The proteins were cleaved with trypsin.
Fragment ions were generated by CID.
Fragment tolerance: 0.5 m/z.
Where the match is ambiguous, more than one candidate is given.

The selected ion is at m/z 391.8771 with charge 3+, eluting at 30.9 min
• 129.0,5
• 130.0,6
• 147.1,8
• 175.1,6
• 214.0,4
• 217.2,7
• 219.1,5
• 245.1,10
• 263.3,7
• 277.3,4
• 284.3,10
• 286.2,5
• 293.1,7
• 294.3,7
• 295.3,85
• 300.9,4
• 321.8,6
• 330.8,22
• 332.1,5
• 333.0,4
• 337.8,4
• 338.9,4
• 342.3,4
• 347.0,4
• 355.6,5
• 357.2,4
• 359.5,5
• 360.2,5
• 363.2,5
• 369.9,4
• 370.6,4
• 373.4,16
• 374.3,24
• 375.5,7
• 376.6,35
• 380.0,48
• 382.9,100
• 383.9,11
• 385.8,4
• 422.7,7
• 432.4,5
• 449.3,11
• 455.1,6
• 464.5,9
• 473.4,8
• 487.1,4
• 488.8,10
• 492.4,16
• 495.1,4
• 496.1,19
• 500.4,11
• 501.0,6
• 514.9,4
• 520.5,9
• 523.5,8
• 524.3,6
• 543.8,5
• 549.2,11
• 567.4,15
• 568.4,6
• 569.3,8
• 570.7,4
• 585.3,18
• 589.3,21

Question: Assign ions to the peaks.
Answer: y1 147.1; y4 492.4; y5 589.3; y5^2+ 295.3; y6^2+ 330.8; y9^2+ 473.4; b6 585.3; y9-18^2+ 464.5; b6-18 567.4; b6-18^2+ 284.3; b6-18 13C 568.4

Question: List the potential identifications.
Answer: {"EVTALAPPTM[Oxidation]K": "99%"}

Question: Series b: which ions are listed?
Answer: b6.

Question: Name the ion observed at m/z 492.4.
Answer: For m/z 492.4, the assignment is y4: the last 4 residues (PTMK), charge 1+.

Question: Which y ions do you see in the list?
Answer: y1, y4, y5, y6 and y9.